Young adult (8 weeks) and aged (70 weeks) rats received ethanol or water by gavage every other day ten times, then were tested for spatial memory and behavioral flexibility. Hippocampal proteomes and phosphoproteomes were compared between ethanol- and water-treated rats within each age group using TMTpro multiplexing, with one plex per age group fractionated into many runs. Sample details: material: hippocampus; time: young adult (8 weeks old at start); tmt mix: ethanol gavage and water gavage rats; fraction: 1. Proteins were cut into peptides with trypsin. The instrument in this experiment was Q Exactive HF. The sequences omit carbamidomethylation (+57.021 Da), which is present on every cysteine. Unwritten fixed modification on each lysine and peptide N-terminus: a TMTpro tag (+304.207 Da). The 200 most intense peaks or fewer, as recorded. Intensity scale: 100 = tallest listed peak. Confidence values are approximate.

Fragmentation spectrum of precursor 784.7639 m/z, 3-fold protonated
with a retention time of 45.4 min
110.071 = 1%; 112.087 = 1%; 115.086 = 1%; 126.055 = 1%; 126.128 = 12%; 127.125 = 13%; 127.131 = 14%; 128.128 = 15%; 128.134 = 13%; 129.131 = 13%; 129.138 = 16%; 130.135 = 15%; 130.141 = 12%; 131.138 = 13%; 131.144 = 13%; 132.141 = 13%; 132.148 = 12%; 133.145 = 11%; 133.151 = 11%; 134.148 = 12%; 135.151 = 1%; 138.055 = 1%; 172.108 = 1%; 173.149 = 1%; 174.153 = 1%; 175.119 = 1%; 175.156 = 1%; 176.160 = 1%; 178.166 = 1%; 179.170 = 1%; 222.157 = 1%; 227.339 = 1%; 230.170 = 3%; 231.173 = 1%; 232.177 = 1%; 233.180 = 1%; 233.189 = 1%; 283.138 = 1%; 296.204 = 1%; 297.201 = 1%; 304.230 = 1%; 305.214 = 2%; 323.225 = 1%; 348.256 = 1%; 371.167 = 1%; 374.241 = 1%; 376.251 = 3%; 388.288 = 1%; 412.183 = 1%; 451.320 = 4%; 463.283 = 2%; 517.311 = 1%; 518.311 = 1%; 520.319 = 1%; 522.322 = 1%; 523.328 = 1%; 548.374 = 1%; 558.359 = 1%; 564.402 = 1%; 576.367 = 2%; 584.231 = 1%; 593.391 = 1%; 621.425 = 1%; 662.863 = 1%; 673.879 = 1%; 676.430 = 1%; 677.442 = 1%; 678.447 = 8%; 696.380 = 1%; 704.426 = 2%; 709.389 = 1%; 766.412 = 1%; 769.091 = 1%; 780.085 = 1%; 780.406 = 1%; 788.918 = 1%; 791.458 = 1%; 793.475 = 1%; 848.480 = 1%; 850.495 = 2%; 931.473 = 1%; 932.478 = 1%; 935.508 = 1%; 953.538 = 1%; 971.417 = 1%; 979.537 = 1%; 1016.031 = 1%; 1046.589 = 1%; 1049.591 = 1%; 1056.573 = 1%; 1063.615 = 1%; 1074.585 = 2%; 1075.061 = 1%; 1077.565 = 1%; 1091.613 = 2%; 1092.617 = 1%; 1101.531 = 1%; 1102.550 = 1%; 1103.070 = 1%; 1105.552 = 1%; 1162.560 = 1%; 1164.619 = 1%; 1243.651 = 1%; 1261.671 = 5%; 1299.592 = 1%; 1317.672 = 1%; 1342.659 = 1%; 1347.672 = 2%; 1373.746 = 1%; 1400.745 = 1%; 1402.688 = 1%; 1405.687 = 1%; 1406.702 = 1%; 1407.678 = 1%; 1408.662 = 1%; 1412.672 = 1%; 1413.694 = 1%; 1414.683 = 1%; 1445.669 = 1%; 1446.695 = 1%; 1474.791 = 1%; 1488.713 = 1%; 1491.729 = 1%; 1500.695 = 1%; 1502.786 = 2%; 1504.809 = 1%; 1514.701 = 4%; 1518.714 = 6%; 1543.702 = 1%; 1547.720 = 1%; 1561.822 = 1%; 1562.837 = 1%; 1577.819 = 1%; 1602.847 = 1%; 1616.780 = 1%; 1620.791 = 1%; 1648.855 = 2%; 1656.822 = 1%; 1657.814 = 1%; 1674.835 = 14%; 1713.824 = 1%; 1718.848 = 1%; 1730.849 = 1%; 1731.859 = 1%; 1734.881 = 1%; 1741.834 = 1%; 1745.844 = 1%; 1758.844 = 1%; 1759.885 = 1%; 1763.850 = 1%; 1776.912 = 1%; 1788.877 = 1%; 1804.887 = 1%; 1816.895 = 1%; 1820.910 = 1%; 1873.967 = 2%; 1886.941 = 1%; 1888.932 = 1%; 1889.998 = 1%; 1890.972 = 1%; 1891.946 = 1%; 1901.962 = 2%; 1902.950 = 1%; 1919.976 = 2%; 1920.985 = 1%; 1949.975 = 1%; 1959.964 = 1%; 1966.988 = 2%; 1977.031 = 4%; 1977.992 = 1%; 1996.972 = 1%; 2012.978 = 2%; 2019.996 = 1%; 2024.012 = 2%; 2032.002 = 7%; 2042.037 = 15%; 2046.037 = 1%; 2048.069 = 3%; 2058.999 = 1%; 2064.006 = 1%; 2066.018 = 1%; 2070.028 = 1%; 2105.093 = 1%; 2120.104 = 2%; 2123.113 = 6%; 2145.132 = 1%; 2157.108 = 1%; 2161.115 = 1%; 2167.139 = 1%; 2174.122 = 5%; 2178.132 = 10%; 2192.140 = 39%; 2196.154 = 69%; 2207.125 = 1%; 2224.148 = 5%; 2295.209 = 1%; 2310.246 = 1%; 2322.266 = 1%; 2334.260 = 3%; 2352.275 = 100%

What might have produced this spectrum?
ASLQSGSRPGQEGDGGLK
Certainty: high
Could also be: -

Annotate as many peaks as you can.
451.32 -> y1 +K | 564.40 -> y2 +L | 621.43 -> y3 +G | 678.45 -> y4 +G | 793.48 -> y5 +D | 850.50 -> y6 +G | 979.54 -> y7 +E | 1164.62 -> y9 +GQ | 1261.67 -> y10 +P | 709.39 -> y11 2+ +R | 1504.81 -> y12 +S | 1561.82 -> y13 +G | 1648.86 -> y14 +S | 1776.91 -> y15 +Q | 1890.00 -> y16 +L | 1977.03 -> y17 +S | 376.25 -> b1 +A | 463.28 -> b2 +S | 576.37 -> b3 +L | 704.43 -> b4 +Q | 791.46 -> b5 +S | 848.48 -> b6 +G | 935.51 -> b7 +S | 1091.61 -> b8 +R | 1373.75 -> b11 +PGQ | 1502.79 -> b12 +E | 780.41 -> b13 2+ +G | 1674.84 -> b14 +D | 1731.86 -> b15 +G | 1788.88 -> b16 +G | 1901.96 -> b17 +L | 1243.65 -> y10-H2O | 1400.75 -> y11-NH3 | 1759.89 -> y15-NH3 | 558.36 -> b3-H2O | 1074.59 -> b8-NH3 | 1656.82 -> b14-H2O | 348.26 -> a1 | 548.37 -> a3 | 676.43 -> a4 | 1063.62 -> a8 | 1474.79 -> a12 | 1873.97 -> a17 | 2352.28 -> precursor | 112.09 -> R-NH3 immonium | 305.21 -> intact tag | 126.13 -> tag reporter | 127.13 -> tag reporter | 127.13 -> tag reporter | 128.13 -> tag reporter | 128.13 -> tag reporter | 129.13 -> tag reporter | 129.14 -> tag reporter | 130.14 -> tag reporter | 130.14 -> tag reporter | 131.14 -> tag reporter | 131.14 -> tag reporter | 132.14 -> tag reporter | 132.15 -> tag reporter | 133.15 -> tag reporter | 133.15 -> tag reporter | 134.15 -> tag reporter | 135.15 -> tag reporter | 1092.62 -> b8 M+1 | 1562.84 -> y13 M+1 | 1657.81 -> b14-H2O M+1 | 1902.95 -> b17 M+1

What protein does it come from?
Protein HEXIM1 (Hexim1, Q5M9G1), residues 51 to 68.

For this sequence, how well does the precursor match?
The m/z calculates to 784.7636, so the error is +0.4 ppm.

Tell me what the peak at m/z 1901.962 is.
The ion observed at m/z 1901.962 is b17. It represents the first 17 residues (ASLQSGSRPGQEGDGGL), charge 1+.

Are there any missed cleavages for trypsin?
No.